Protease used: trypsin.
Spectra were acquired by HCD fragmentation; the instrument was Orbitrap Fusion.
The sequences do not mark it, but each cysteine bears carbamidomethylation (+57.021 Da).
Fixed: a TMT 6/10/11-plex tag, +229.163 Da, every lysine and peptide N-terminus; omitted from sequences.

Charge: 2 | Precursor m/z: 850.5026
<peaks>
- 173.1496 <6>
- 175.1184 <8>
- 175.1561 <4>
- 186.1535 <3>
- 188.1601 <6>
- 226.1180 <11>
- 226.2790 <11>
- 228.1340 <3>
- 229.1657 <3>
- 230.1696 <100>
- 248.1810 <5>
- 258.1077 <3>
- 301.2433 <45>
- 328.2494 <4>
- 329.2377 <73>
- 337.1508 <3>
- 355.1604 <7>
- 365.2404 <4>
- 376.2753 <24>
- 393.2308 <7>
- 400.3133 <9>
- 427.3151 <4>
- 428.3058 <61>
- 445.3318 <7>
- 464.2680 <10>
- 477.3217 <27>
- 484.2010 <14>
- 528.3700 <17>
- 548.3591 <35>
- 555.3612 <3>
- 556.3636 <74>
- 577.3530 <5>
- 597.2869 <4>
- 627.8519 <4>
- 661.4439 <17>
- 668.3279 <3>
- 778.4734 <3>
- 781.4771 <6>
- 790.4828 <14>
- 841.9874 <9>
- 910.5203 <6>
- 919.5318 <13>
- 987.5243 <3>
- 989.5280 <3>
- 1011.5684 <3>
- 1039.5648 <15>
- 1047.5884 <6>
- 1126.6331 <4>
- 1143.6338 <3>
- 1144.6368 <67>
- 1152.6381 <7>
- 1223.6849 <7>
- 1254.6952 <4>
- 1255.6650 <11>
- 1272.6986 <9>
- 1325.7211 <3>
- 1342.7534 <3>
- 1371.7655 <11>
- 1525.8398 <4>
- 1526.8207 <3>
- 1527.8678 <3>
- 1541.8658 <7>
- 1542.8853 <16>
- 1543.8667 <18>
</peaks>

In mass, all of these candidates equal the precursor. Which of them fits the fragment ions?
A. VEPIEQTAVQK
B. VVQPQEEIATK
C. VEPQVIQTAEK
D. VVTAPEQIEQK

Result: B, VVQPQEEIATK. Matched ions (b and y): 3 for A, 18 for B, 3 for C and 5 for D.

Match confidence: confident
Fragment assignments: 226.1180 internal QP; 228.1340 internal VQ; 230.1696 intact tag; 258.1077 internal QE; 301.2433 a1; 329.2377 b1; 337.1508 internal PQE-H2O; 355.1604 internal PQE; 376.2753 y1; 400.3133 a2; 428.3058 b2; 477.3217 y2; 484.2010 internal PQEE; 528.3700 a3; 548.3591 y3; 556.3636 b3; 597.2869 internal PQEEI; 627.8519 y9-H2O++; 661.4439 y4; 668.3279 internal PQEEIA; 781.4771 b5; 790.4828 y5; 841.9874 precursor-NH3++; 910.5203 b6; 919.5318 y6; 1011.5684 a7; 1039.5648 b7; 1047.5884 y7; 1126.6331 y8-H2O; 1144.6368 y8; 1152.6381 b8; 1223.6849 b9; 1254.6952 y9-H2O; 1255.6650 y9-NH3; 1272.6986 y9; 1371.7655 y10